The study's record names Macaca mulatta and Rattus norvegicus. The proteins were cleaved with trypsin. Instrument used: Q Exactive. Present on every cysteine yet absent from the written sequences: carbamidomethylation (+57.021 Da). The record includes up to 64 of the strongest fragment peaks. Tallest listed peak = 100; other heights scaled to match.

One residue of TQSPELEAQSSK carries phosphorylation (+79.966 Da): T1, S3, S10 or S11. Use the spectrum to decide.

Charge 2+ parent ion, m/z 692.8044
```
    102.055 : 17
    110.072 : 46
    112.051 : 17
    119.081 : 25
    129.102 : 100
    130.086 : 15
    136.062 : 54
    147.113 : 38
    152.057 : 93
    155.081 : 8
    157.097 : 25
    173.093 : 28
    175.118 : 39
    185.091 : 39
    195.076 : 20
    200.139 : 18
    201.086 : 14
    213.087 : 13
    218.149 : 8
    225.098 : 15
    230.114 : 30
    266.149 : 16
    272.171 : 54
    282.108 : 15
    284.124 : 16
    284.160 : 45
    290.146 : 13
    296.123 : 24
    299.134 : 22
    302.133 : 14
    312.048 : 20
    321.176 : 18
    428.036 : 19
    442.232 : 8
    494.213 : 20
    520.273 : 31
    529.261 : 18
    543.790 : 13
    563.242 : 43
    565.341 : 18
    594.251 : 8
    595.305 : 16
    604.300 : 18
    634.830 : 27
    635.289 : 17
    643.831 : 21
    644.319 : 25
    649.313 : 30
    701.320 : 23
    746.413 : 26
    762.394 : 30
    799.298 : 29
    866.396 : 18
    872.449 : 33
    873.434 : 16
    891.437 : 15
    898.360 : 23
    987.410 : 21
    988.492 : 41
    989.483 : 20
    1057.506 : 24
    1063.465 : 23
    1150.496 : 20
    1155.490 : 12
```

It is on S3, making the peptide TQS(ph)PELEAQSSK. The site that agrees with b2 at 230.114 and y10 at 1155.490 is S3 and not T1. Compatible with y5 at 520.273, y7 at 762.394 and y9 at 988.492: S3. Not compatible: S10. Take y5 at 520.273, y7 at 762.394 and y9 at 988.492: this evidence fits S3 and not S11.

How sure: 0.99
Peak assignments:
mz,ion
102.055,imm(E)
129.102,y1-H2O
130.086,y1-NH3
147.113,y1
213.087,b2-NH3
230.114,b2
299.134,b3-H3PO4
321.176,y3
520.273,y5
529.261,y10-H3PO4 2+
649.313,y6
762.394,y7
873.434,y8-H2O
891.437,y8
988.492,y9
1057.506,y10-H3PO4
1155.490,y10